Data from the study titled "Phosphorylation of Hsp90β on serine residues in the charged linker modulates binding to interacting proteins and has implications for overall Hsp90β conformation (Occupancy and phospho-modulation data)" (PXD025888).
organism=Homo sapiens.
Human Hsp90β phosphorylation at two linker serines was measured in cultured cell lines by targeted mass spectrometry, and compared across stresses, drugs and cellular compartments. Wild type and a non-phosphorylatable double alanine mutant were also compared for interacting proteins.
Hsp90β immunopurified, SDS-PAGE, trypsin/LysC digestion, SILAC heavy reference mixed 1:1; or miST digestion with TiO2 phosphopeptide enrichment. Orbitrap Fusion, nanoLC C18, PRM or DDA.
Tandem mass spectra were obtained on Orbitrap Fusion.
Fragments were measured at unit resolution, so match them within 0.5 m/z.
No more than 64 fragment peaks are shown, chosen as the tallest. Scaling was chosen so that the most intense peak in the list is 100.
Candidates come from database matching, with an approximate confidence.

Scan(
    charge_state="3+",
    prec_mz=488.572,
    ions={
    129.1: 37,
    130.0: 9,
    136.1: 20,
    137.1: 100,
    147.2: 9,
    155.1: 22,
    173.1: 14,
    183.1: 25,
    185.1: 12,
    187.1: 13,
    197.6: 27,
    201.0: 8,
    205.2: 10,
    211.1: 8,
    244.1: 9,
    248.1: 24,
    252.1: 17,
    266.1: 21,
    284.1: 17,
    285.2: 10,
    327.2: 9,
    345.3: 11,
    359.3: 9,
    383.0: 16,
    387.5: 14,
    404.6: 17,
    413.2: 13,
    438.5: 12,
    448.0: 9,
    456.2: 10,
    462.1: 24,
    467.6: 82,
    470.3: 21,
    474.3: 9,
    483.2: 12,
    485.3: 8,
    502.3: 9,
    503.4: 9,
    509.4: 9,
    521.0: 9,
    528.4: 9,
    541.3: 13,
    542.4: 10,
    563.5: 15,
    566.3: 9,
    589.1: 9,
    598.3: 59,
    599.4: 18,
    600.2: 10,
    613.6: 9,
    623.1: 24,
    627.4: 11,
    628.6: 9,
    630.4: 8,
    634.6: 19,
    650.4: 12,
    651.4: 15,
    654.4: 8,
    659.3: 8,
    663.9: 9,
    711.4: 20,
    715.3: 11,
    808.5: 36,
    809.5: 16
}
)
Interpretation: M(ox)GGEEK(+8)PIGAGEEK(+8), 0.99
Formula: C47[13C]12H98N12[15N]4O24S; From protein: Threonine--tRNA ligase 1, cytoplasmic (TARS1, P26639); Location: 13-26; Measured neutral mass: 1462.694 Da
Fragment matches: y(1) at 155.1 | y(2) at 284.1 | y(3) at 413.2 | y(4) at 470.3 | y(5) at 541.3 | y(6) at 598.3 | y(7) at 711.4 | y(8) at 808.5 | y(12)(2+) at 630.4 | b(2) at 205.2 | y(1)-H2O at 137.1 | b(2)-H2O at 187.1 | b(3)-H2O at 244.1 | y(6) isotope at 599.4 | y(8) isotope at 809.5